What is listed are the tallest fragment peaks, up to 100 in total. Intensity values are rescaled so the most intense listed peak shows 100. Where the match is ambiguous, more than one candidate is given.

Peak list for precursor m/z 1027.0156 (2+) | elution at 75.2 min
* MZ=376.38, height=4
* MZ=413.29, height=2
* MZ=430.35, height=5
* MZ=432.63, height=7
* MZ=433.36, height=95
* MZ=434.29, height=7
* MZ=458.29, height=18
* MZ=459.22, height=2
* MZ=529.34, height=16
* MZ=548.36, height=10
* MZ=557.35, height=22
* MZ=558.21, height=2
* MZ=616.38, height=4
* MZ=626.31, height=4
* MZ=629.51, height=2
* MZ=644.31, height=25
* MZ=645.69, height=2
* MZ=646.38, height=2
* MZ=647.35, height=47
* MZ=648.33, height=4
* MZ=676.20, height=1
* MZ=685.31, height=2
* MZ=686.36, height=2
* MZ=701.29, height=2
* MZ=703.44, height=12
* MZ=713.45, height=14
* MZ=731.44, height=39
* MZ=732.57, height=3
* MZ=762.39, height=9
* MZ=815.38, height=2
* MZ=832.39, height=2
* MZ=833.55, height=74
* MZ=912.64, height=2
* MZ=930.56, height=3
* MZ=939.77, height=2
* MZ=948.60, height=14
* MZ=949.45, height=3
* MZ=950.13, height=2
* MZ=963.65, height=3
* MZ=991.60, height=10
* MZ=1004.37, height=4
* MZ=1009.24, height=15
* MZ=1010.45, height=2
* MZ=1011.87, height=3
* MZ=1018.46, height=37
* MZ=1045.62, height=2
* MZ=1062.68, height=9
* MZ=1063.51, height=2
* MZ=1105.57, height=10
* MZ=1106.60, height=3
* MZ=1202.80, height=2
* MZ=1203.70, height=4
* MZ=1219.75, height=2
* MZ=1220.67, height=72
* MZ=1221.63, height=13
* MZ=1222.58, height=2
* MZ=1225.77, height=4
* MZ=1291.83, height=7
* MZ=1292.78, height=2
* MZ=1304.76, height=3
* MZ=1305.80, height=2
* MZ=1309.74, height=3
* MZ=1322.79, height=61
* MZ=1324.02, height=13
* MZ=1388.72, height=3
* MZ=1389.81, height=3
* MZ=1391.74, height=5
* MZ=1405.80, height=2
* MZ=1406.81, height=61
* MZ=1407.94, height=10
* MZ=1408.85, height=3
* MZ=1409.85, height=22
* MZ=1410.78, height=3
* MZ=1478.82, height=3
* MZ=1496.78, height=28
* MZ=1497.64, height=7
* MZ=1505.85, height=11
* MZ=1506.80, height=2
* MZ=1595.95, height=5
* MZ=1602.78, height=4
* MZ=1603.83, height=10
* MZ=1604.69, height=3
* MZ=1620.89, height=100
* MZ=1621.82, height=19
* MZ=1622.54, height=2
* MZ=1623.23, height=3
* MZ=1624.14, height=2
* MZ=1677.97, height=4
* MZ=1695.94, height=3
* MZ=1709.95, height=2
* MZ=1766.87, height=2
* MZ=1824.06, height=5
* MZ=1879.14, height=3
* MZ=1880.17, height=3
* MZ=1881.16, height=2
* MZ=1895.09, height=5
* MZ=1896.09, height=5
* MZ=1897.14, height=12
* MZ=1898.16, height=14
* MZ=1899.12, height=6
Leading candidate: [TMT6plex]-GGNVSSPYNDADVDGK[TMT6plex]
How sure: secure
PTMs: a TMT 6/10/11-plex tag on the N-terminus and a TMT 6/10/11-plex tag on K16; Elemental formula: C81[13C]8H139N21[15N]2O32; Monoisotopic mass: 2052.0166 Da; Explained intensity: 87%; Backbone bonds with an ion: 14 of 15; Protein: Uncharacterized protein (PAPYR_4716, A0ABQ8UPZ4); Observed mass: 2052.017 Da
Ion assignments:
376.38: y(1)+
433.36: y(2)+
548.36: y(3)+
647.35: y(4)+
762.39: y(5)+
833.55: y(6)+
948.60: y(7)+
1062.68: y(8)+
1225.77: y(9)+
1322.79: y(10)+
1409.85: y(11)+
1496.78: y(12)+
1595.95: y(13)+
1766.87: y(15)+
458.29: b(3)+
557.35: b(4)+
644.31: b(5)+
731.44: b(6)+
991.60: b(8)+
1105.57: b(9)+
1220.67: b(10)+
1291.83: b(11)+
1406.81: b(12)+
1505.85: b(13)+
1620.89: b(14)+
1677.97: b(15)+
930.56: y(7)-H2O+
1304.76: y(10)-H2O+
1391.74: y(11)-H2O+
1478.82: y(12)-H2O+
626.31: b(5)-H2O+
713.45: b(6)-H2O+
1203.70: b(10)-NH3+
1388.72: b(12)-H2O+
1389.81: b(12)-NH3+
1602.78: b(14)-H2O+
1603.83: b(14)-NH3+
430.35: a(3)+
529.34: a(4)+
616.38: a(5)+
703.44: a(6)+
963.65: a(8)+
1018.46: p-H2O++
434.29: y(2)+ M+1
459.22: b(3)+ M+1
558.21: b(4)+ M+1
648.33: y(4)+ M+1
732.57: b(6)+ M+1
949.45: y(7)+ M+1
1063.51: y(8)+ M+1
1106.60: b(9)+ M+1
1221.63: b(10)+ M+1
1292.78: b(11)+ M+1
1407.94: b(12)+ M+1
1410.78: y(11)+ M+1
1497.64: y(12)+ M+1
1506.80: b(13)+ M+1
1604.69: b(14)-NH3+ M+1
1621.82: b(14)+ M+1

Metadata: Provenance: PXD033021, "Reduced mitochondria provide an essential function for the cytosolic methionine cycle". Sample origin: Paratrimastix pyriformis. Differential centrifugation fractions (9 pellets plus cytosol); SP3 trypsin digestion; TMT10plex labelling; pooled and high-pH reversed-phase fractionated into 8 fractions; nanoLC on 50 cm EASY-Spray column, Orbitrap Fusion SPS-MS3. Sample conditions: material: cells; tmt channels: differential centrifugation subcellular fractions (LOPIT). The proteins underwent trypsin digestion. Acquisition details: instrument Orbitrap Fusion, fragmentation CID. Fragment m/z values are accurate only to about 0.5.